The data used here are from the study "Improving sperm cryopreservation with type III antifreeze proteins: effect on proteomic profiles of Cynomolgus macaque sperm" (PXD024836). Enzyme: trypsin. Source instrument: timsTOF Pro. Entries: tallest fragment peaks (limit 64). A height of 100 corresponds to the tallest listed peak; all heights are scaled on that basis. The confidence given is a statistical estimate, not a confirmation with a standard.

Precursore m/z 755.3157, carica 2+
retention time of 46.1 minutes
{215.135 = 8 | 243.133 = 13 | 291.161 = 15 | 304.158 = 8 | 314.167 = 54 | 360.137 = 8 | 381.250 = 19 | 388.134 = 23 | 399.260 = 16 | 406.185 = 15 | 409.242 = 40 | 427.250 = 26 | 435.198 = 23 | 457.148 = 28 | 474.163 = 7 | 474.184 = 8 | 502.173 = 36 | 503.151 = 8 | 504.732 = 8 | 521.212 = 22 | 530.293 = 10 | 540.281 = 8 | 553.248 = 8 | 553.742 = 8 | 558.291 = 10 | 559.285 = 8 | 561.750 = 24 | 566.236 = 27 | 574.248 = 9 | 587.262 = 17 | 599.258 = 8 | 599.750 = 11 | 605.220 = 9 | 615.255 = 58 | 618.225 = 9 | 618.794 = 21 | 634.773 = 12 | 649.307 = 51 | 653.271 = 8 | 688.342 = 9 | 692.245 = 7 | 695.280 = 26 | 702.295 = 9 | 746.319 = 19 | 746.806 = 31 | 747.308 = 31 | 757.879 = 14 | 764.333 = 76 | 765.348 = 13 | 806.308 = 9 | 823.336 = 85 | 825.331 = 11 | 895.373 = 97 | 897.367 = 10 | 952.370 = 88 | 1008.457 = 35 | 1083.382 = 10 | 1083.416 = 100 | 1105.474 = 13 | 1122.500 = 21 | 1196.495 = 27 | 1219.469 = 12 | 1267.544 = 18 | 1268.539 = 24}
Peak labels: y8 895.373, y7 764.333, b5 615.255, y6 649.307, b4 502.173, y9 1008.457, parent-NH3 2+ 746.806, y7-NH3 747.308, y10 2+ 561.750, b3 388.134, y5 521.212, y10 1122.500, parent-H2O 2+ 746.319, a5 587.262, y4 406.185, y3 291.161, y10-NH3 1105.474, b10 1219.469, y10-NH3 2+ 553.248, a3 360.137, y9 2+ 504.732
Best candidate: C[Pyro-carbamidomethyl]MINLMDKDDSGK (70%)